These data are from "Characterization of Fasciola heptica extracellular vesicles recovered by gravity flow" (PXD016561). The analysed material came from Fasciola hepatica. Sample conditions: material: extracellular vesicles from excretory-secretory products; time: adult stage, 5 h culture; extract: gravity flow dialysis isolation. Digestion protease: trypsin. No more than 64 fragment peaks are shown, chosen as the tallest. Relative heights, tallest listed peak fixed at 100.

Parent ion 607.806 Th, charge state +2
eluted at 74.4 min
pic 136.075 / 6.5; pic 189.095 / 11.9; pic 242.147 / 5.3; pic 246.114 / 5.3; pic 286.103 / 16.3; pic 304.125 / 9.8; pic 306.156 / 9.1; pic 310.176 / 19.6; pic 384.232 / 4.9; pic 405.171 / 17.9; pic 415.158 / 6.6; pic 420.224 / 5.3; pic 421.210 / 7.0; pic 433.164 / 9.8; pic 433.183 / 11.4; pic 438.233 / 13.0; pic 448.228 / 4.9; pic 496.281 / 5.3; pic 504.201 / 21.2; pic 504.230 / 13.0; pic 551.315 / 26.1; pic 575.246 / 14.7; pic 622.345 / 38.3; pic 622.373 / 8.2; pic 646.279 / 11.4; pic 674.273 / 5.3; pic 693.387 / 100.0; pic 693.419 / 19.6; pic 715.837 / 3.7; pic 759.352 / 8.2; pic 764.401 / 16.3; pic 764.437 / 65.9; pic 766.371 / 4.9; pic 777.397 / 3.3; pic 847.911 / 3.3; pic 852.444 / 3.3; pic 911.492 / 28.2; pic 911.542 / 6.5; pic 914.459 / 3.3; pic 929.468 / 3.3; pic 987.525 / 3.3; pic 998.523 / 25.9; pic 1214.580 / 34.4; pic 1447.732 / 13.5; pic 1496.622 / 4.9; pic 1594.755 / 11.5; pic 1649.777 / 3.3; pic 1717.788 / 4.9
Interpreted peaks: 136.075 (Imm-Y), 242.147 (internal LQ), 286.103 (b3-H2O), 310.176 (y2), 420.224 (y3-H2O), 421.210 (y3-NH3), 433.164 (b4-H2O), 438.233 (y3), 504.201 (b5-H2O), 551.315 (y4), 575.246 (b6-H2O), 622.345 (y5), 646.279 (b7-H2O), 693.387 (y6), 759.352 (b8-H2O), 911.492 (y8), 998.523 (y9)
Interpretation: ESSFAAALQYK (almost certain)
PTMs: none; Chemical formula: C55H83N13O18; Monoisotopic mass: 1213.5979 Da; Explained intensity: 53%; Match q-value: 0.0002; Organism: Fasciola hepatica; Observed mass: 1213.597 Da